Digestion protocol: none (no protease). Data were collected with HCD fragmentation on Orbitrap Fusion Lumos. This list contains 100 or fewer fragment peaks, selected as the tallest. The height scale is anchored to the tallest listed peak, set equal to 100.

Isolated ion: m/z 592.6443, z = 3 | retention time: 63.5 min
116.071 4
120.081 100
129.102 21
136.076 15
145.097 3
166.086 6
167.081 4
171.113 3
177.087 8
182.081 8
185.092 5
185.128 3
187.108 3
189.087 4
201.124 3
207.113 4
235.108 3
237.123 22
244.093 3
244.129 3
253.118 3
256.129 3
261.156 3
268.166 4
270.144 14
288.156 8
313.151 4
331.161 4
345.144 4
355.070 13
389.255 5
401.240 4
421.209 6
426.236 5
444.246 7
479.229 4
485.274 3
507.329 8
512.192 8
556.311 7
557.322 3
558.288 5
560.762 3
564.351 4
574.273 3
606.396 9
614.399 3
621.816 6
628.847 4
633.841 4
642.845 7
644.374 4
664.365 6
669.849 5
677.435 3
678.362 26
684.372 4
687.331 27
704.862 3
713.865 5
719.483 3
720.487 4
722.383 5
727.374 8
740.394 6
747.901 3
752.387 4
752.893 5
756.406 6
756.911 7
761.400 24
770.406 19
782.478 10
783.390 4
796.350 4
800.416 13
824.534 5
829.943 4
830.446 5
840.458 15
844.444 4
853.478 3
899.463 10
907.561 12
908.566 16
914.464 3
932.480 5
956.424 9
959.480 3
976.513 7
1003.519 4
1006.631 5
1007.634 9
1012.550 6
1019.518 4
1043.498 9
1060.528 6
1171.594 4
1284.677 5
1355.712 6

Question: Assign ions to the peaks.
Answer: [(237.123, "y2 +FA"), (421.209, "y4 +PS"), (976.513, "y9"), (331.161, "b3 +SDK"), (166.086, "b3++"), (444.246, "b4 +L"), (558.288, "b5 +N"), (687.331, "b6 +E"), (800.416, "b7 +I"), (914.464, "b8 +N"), (1043.498, "b9 +E"), (1171.594, "b10 +K"), (1284.677, "b11 +I"), (642.845, "b11++"), (1355.712, "b12 +A"), (678.362, "b12++"), (770.406, "b14++ +PS"), (959.480, "y9-NH3"), (313.151, "b3-H2O"), (426.236, "b4-H2O"), (783.390, "b7-NH3"), (633.841, "b11-H2O++"), (669.849, "b12-NH3++"), (761.400, "b14-H2O++"), (167.081, "int. PS-H2O"), (185.092, "int. PS"), (185.128, "int. IA"), (207.113, "int. SF-CO"), (235.108, "int. SF"), (244.093, "int. NE"), (244.129, "int. DK"), (256.129, "int. APS"), (485.274, "int. KLNE"), (120.081, "Imm-F")]

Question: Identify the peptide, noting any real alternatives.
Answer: SDKLNEINEKIAPSFA
Chance of being right: 99%
Probably co-isolated: KLFPSASSNSF (2+, m/z 592.80): y2 253.118, b3 389.255, b6 644.374, y8 796.350, b9 932.480, b10 1019.518